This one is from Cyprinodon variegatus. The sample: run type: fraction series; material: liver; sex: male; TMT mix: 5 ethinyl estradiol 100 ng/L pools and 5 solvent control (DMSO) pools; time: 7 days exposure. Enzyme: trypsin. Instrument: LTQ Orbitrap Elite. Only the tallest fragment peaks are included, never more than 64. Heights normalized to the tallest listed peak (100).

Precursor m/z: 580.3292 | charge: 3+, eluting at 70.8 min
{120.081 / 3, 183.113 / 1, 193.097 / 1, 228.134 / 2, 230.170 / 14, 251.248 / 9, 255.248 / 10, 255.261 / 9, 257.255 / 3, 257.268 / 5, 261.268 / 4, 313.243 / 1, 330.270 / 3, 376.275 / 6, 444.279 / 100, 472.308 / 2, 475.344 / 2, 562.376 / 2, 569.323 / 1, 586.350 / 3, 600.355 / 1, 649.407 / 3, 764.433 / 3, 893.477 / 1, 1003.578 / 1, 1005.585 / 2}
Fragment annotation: y1 +K(tmt) 376.275; y2 +V 475.344; y3 +S 562.376; y4 +S 649.407; y5 +D 764.433; y6 +E 893.477; b2 +LN 228.134; imm(F) 120.081; cleaved tag 230.170
ID: LNNK(tmt)FEDSSVK(tmt)
Reliability: 90%
PTMs: a TMT 6/10/11-plex tag on K4 and a TMT 6/10/11-plex tag on K11 | Molecular formula: C71[13C]8H129N17[15N]2O24 | Theoretical neutral mass: 1737.9667 Da | Mass error: -0.5 ppm | Matched intensity: 19% | Bonds covered: 7 of 10 | Measured neutral mass: 1737.966 Da | Residues the ladder does not order: L1-N2, N3-F5